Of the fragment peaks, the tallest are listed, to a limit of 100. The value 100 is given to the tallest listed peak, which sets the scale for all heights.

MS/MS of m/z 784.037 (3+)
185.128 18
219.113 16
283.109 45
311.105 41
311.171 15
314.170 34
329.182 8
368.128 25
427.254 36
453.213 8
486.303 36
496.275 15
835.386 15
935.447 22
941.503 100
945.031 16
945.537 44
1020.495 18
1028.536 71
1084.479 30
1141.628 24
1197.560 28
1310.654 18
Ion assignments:
a2: 283.109
b2: 311.105
y9: 1084.479
y10: 1197.560
b3: 368.128
y16^2+: 935.447
y18^2+: 1020.495
y11: 1310.654
y14^2+: 835.386
Ranked matches: {"M[Oxidation]YGISLC[Carbamidomethyl]QAILDETKGDYEK": "90%"}
Modifications: oxidation on M1 and carbamidomethylation on C7
Monoisotopic mass: 2349.0869 Da
Backbone bonds with an ion: 7 of 19
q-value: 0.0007
Protein: Annexin A1 (ANXA1, P04083)
Precursor neutral mass: 2349.089 Da
Order not shown by the fragments: M1-Y2, S5-L6, C7-A9, D12-K20

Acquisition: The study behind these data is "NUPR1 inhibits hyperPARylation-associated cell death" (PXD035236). Material from Homo sapiens was analysed. Proteins were proteolysed with trypsin. MS2 spectra: HCD, acquired on Q Exactive Plus.